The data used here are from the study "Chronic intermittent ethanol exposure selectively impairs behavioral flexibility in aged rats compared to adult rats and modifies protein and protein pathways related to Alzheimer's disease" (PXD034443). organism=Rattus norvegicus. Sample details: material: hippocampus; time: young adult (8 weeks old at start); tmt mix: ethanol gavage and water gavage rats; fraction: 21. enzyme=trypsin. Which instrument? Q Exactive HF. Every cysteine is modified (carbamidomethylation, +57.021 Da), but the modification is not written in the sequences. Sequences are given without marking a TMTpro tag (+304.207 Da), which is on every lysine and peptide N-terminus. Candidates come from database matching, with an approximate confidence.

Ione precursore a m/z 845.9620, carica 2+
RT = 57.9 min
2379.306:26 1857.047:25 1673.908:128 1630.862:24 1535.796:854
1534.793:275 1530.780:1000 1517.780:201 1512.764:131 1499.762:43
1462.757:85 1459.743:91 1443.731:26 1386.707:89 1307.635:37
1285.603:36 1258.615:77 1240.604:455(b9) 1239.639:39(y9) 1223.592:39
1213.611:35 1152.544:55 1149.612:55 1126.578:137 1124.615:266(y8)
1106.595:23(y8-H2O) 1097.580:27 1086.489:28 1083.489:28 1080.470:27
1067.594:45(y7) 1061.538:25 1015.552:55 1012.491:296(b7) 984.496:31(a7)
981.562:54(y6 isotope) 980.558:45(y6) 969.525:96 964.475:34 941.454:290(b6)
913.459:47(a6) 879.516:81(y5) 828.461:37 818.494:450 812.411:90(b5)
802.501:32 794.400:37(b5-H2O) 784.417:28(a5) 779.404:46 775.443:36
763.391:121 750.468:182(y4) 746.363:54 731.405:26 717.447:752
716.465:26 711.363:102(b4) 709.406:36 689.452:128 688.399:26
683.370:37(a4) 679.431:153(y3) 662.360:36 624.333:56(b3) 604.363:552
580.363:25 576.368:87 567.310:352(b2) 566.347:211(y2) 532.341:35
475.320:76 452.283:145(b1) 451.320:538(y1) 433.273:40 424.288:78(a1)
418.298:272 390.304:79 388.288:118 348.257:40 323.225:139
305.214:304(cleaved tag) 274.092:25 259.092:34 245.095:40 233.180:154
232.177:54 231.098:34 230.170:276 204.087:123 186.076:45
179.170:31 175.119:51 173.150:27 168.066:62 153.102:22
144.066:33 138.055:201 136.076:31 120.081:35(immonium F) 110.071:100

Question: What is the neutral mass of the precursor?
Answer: It is 1689.909 Da, since (m/z − 1.00728) × 2 gives that value.

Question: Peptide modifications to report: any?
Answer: Yes, report deamidation on N2.

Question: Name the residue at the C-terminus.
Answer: Lysine [K].

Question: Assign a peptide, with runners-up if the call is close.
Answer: {"FN[+0.9840]GSTEALDK": "99%"}

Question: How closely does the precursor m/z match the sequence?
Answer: Compared with the calculated m/z (845.9608), the error amounts to +1.4 ppm.

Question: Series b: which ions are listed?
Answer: b1, b2, b3, b4, b5, b6, b7 and b9.

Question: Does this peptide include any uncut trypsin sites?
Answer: None were missed.